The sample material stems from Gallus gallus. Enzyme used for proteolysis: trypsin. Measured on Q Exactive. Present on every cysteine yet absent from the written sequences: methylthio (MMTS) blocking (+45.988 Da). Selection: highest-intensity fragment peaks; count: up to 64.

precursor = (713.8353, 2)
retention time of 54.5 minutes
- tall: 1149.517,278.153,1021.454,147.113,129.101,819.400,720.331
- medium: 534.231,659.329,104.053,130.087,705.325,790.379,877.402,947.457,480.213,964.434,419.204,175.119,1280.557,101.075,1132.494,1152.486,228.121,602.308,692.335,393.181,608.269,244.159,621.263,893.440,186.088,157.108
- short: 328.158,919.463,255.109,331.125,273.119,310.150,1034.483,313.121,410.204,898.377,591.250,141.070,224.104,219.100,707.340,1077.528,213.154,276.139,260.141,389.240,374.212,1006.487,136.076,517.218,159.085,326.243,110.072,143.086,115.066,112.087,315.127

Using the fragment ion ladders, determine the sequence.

A precursor at m/z 713.8353 with charge 2+ means a neutral mass of 1425.656 Da.

y ladder (C-terminus first), start = water + proton (19.018):
y1 147.113: +128.095 = K
y2 278.153: +131.040 = M
y3 393.181: +115.028 = D
y4 480.213: +87.032 = S
y5 608.269: +128.056 = Q
y6 707.340: +99.071 = V
y8 893.440: +186.100 = a gap (could be S + V, in either order)
Remainder from the last y ion to MH+: 533.22 = an open gap

Reading the b ions from the N-terminus, with a proton (1.007) as the start:
b 419.204: +418.197 = an open gap
b 534.231: +115.027 = D
b 621.263: +87.032 = S
b 720.331: +99.068 = V
b 819.400: +99.069 = V
b 947.457: +128.057 = Q
b 1034.483: +87.026 = S
b 1149.517: +115.034 = D
b 1280.557: +131.040 = M
From the last b ion to the whole peptide (MH+ - H2O): 128.10 = K

These steps get as far as [gap 418.197]DSVVQSDMK, leaving the gaps open.

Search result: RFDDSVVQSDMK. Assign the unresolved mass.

Gap 418.197 -> RFD (418.196)
Its calculated mass is 1425.656 Da, and the precursor gives 1425.656.

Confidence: very strong, 99%
Annotated peaks: 147.113 is y1+, 278.153 is y2+, 393.181 is y3+, 480.213 is y4+, 608.269 is y5+, 707.340 is y6+, 893.440 is y8+, 419.204 is b3+, 534.231 is b4+, 621.263 is b5+, 720.331 is b6+, 819.400 is b7+, 410.204 is b7++, 947.457 is b8+, 1034.483 is b9+, 1149.517 is b10+, 1280.557 is b11+, 129.101 is y1-H2O+, 130.087 is y1-NH3+, 260.141 is y2-H2O+, 591.250 is y5-NH3+, 1132.494 is b10-NH3+, 692.335 is a6+, 919.463 is a8+, 705.325 is precursor-NH3++, 331.125 is internal-QSD, 104.053 is imm. M, 112.087 is imm. R-NH3